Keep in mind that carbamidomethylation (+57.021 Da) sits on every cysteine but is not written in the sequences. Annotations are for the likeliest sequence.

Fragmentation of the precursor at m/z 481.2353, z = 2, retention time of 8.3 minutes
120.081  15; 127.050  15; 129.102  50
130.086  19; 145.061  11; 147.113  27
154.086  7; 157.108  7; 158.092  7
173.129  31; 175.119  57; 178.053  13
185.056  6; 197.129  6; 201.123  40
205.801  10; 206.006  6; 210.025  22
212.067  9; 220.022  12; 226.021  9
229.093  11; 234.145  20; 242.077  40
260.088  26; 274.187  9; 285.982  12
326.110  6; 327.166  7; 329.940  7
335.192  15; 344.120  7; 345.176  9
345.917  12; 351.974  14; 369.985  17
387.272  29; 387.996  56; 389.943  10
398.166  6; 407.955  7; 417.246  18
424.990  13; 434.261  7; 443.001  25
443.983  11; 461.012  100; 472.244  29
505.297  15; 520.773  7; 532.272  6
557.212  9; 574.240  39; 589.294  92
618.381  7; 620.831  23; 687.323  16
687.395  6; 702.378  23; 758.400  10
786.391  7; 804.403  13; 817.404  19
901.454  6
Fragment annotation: [(147.113, "y1 +K"), (417.246, "y4 +NGV"), (532.272, "y5 +D"), (589.294, "y6 +G"), (702.378, "y7 +I"), (817.404, "y8 +D"), (145.061, "b2 +GS"), (260.088, "b3 +D"), (129.102, "y1-H2O"), (130.086, "y1-NH3"), (127.050, "b2-H2O"), (242.077, "b3-H2O"), (344.120, "internal-GDNG")]
Proposed peptide: GSDIGDNGVK
Reliability: 99%
Mass error: +5.0 ppm
Explained intensity: 30%
Bonds covered: 6 of 9
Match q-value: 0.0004
Protein: NACHT, LRR and PYD domains-containing protein 14 (NLRP14, Q86W24)
Position in protein: 738-747
Organism: Homo sapiens
Order taken from the database: G1-S2, N7-V9
Probably mixed in: RAACDLVR, charge 2, m/z 480.76; its peaks: y1 175.119, y2 274.187, y3 387.272, b5 574.240, b6 687.323, b7 786.391, y7 804.403

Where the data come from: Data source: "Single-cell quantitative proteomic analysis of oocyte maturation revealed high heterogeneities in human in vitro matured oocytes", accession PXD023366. Source organism: Homo sapiens. Single-cell label-free proteomics compared human oocytes at the germinal vesicle (immature) stage with metaphase II oocytes matured in vitro or in vivo, to describe protein changes during maturation and heterogeneity of in vitro matured oocytes. Several oocytes were often taken from the same donor. Experimental condition: material: oocyte (single cell); time: metaphase II; treatment: in vitro maturation. Cleavage enzyme: trypsin. MS instrument: Q Exactive HF | fragmentation: HCD.